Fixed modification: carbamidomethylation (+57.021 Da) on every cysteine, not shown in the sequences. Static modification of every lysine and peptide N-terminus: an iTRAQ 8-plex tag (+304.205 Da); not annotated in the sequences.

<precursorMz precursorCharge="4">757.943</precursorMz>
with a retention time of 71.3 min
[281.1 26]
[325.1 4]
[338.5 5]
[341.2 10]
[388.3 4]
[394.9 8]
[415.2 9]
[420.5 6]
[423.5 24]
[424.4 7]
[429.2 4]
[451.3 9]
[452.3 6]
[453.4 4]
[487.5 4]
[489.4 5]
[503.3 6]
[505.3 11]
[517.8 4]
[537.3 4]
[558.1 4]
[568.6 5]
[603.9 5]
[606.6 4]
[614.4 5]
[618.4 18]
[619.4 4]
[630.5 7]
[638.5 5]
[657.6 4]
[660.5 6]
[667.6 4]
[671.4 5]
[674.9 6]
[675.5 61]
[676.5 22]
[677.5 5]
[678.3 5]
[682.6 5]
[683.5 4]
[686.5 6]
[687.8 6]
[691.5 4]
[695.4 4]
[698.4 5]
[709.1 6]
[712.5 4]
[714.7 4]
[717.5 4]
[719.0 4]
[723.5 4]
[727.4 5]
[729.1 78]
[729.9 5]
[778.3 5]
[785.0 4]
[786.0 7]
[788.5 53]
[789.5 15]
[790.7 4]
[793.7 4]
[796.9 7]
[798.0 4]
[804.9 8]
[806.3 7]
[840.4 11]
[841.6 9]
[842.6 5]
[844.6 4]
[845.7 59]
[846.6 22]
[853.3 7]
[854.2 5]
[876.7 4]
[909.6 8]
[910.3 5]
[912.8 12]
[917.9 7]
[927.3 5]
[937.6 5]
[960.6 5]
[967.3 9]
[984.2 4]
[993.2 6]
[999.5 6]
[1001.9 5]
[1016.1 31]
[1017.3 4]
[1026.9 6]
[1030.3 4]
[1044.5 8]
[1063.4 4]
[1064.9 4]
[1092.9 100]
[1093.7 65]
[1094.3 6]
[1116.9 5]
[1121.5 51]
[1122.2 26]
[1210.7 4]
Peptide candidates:
- TVLGIGPGPVELIDEVTGHLKLY (prob. 0.99)
Monoisotopic mass: 3027.7470 Da
Intensity explained: 50%
Backbone bonds with an ion: 9 of 22
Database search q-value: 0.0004
Neutral mass: 3027.743 Da
Assignments: y17^2 (1092.9) | y17^3 (729.1) | b4 (675.5) | b6 (845.7) | b5 (788.5) | y18^2 (1121.5) | b6^2 (423.5) | b6+i (846.6) | b4+i (676.5) | b3 (618.4) | b5+i (789.5) | b2 (505.3) | y4 (840.4) | y14^2 (967.3) | b5^2 (394.9) | y20^3 (804.9) | b8 (999.5) | y3 (727.4) | b3+i (619.4)

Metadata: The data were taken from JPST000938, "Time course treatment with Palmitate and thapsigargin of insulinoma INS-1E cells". Source organism: Rattus rattus. Conditions of this sample: material: INS-1E insulinoma cells; strain: INS-1E. Protease: trypsin. Run on LTQ Orbitrap Velos, fragmented with CID. Expect fragment mass errors of up to 0.5 m/z.